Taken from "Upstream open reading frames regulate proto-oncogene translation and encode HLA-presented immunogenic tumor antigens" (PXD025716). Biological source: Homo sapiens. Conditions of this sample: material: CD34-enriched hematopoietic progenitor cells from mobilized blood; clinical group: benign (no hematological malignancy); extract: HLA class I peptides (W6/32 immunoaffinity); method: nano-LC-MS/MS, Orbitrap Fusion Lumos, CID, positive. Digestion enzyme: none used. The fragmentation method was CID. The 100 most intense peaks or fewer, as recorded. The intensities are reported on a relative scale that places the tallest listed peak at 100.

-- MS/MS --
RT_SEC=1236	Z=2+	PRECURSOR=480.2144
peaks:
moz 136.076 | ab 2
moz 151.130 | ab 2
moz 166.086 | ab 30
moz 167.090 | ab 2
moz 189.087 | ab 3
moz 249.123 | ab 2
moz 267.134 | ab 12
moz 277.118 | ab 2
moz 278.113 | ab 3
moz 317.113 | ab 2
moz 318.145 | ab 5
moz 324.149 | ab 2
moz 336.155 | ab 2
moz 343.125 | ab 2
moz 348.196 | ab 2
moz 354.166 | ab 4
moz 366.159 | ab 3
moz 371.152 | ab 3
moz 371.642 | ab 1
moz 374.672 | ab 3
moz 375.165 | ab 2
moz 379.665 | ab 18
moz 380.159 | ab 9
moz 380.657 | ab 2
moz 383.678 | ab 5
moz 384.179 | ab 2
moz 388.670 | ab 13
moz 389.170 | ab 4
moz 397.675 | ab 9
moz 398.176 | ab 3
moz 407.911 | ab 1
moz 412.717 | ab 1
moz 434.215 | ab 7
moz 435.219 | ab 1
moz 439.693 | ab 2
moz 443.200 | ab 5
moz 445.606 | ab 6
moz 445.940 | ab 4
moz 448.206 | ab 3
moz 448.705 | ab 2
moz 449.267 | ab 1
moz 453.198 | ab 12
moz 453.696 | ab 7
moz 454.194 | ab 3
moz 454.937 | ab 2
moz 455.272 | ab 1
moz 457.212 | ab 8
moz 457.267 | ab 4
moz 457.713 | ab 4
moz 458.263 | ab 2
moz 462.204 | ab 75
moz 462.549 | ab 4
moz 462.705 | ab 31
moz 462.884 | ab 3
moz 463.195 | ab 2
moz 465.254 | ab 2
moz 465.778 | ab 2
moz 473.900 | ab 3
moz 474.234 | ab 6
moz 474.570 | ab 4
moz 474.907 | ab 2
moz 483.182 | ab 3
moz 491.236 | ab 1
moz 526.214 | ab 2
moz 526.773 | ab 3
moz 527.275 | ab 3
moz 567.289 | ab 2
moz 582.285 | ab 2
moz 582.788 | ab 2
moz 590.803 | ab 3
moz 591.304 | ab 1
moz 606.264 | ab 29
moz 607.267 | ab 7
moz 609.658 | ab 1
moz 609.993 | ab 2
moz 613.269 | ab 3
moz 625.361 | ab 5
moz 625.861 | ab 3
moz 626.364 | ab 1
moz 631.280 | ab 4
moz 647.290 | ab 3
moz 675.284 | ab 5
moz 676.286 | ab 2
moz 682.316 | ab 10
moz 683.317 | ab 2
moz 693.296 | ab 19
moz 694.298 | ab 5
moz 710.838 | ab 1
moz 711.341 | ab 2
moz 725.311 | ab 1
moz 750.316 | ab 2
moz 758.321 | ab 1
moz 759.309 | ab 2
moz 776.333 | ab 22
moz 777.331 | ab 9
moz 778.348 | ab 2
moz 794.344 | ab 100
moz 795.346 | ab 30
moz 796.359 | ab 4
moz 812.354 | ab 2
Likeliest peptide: YNRGDSTF
How sure: 0.99
Modified residues: none | Molecular formula: C41H58N12O15 | Mass error: -0.2 ppm | Intensity explained: 52% | Bonds covered: 6 of 7 | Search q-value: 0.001 | Source protein: Fibrinogen alpha chain (FGA, P02671) | Location: 589-596 | Neutral mass: 958.414 Da | Order not shown by the fragments: Y1-N2
Peak identities:
- 794.344: b7
- 166.086: y1
- 795.346: b7 M+1
- 606.264: b5
- 776.333: b7-H2O
- 693.296: b6
- 388.670: b7-H2O++
- 267.134: y2
- 682.316: y6
- 777.331: b7-H2O M+1
- 397.675: b7++
- 607.267: b5 M+1
- 434.215: b3
- 675.284: b6-H2O
- 443.200: int NRGD
- 694.298: b6 M+1
- 389.170: b7-H2O++ M+1
- 354.166: y3
- 278.113: b2
- 398.176: b7++ M+1
- 189.087: int ST
- 683.317: y6 M+1
- 249.123: y2-H2O
- 778.348: y7-H2O
- 526.214: y5
- 676.286: b6-H2O M+1
- 167.090: y1 M+1
- 136.076: imm(Y)
- 336.155: y3-H2O
- 435.219: b3 M+1
- 491.236: b4